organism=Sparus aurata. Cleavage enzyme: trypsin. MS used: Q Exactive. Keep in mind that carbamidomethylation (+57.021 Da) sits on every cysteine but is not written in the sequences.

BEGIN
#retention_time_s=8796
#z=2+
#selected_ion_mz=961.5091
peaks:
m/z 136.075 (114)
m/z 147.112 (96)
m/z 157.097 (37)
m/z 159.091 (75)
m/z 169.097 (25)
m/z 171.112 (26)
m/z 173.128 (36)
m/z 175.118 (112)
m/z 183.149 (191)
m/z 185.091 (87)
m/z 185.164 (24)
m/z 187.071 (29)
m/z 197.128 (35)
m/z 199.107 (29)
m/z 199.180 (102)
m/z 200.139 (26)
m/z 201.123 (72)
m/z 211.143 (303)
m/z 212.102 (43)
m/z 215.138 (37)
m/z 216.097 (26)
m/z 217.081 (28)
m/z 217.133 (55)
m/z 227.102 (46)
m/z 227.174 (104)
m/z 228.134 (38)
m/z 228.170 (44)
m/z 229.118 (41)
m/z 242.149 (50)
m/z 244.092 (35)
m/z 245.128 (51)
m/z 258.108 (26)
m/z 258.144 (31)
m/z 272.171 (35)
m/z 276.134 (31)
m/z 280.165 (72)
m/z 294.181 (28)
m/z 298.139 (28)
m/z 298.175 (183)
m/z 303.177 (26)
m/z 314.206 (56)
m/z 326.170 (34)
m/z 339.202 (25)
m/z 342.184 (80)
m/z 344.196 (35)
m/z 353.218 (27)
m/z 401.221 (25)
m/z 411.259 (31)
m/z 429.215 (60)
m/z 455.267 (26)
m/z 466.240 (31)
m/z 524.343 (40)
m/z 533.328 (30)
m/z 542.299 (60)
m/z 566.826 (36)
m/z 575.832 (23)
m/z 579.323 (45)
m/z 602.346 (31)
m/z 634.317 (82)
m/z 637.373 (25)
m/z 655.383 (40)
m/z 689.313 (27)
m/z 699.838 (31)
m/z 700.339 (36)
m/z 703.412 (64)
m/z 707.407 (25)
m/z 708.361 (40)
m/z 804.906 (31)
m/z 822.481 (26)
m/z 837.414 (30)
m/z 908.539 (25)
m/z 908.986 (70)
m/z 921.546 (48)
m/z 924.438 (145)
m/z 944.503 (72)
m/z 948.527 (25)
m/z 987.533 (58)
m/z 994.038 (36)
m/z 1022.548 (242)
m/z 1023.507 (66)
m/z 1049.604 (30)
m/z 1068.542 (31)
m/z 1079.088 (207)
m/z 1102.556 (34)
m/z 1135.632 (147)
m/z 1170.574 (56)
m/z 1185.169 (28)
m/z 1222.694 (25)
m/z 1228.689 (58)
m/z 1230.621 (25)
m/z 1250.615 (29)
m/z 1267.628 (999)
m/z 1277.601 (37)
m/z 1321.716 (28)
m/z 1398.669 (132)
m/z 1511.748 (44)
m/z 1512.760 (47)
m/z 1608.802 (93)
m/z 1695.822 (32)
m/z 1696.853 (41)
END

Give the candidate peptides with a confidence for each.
{"LLSPLMPFVSEELYQR": "99%"}

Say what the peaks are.
y1 (175.118), y2 (303.177), y3 (466.240), y4 (579.323), y5 (708.361), y6 (837.414), y7 (924.438), y8 (1023.507), y9 (1170.574), y10 (1267.628), y10^2 (634.317), y11 (1398.669), y11^2 (699.838), y12 (1511.748), y13 (1608.802), y13^2 (804.906), y14 (1695.822), b2 (227.174), b3 (314.206), b4 (411.259), b5 (524.343), b6 (655.383), b6-H2O (637.373), a2 (199.180), internal LSP-H2O (280.165), internal LSP (298.175), internal PLM (342.184), internal PFV (344.196), internal SPLM (429.215), internal PFVSEE (689.313), immonium Y (136.075), y11^2 isotope (700.339), y12 isotope (1512.760)

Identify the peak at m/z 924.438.
mz=924.438; ion=y7; description=the last 7 residues (SEELYQR), charge 1+

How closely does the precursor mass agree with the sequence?
Error +0.9 ppm vs. calculated m/z 961.5082.

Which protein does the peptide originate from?
Valine--tRNA ligase (VARS1, A0A671YKS2), residues 1071 to 1086.

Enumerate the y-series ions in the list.
y1, y2, y3, y4, y5, y6, y7, y8, y9, y10, y11, y12, y13 and y14.